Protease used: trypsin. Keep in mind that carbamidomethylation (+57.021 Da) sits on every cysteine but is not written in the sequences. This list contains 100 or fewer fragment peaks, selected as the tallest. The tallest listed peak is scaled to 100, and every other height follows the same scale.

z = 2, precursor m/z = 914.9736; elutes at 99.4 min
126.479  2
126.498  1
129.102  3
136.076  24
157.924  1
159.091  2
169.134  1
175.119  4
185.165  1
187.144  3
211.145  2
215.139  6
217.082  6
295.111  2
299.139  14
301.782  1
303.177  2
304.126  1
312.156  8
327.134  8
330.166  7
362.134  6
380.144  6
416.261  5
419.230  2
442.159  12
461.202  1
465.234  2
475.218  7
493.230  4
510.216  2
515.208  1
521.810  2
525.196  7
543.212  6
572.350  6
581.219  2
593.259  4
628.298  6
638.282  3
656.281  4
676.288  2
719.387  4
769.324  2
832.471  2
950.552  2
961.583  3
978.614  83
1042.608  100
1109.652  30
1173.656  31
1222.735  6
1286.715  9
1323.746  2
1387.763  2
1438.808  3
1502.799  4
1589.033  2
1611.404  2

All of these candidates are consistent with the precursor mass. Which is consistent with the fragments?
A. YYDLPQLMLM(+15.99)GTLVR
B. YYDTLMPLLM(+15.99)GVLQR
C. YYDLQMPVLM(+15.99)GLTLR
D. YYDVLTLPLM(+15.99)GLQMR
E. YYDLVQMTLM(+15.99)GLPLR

B
b and y ion matches: 5 for A, 15 for B, 5 for C, 5 for D and 5 for E.

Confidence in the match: 0.99
Peak annotations: Imm-Y = 136.076 | y1+ = 175.119 | internal TL-CO = 187.144 | internal PL = 211.145 | internal TL = 215.139 | internal DT = 217.082 | a2+ = 299.139 | y2+ = 303.177 | internal DTL-H2O = 312.156 | b2+ = 327.134 | internal DTL = 330.166 | internal YDT-H2O = 362.134 | internal YDT = 380.144 | y3+ = 416.261 | b3+ = 442.159 | internal YDTL = 493.230 | y9++ = 521.810 | b4-H2O+ = 525.196 | b4+ = 543.212 | y5+ = 572.350 | b5-H2O+ = 638.282 | y6+ = 719.387 | b6-H2O+ = 769.324 | y7+ = 832.471 | y9-CH4SO+ = 978.614 | y9+ = 1042.608 | y10-CH4SO+ = 1109.652 | y10+ = 1173.656 | y11-CH4SO+ = 1222.735 | y11+ = 1286.715 | y12+ = 1387.763 | y13-CH4SO+ = 1438.808 | y13+ = 1502.799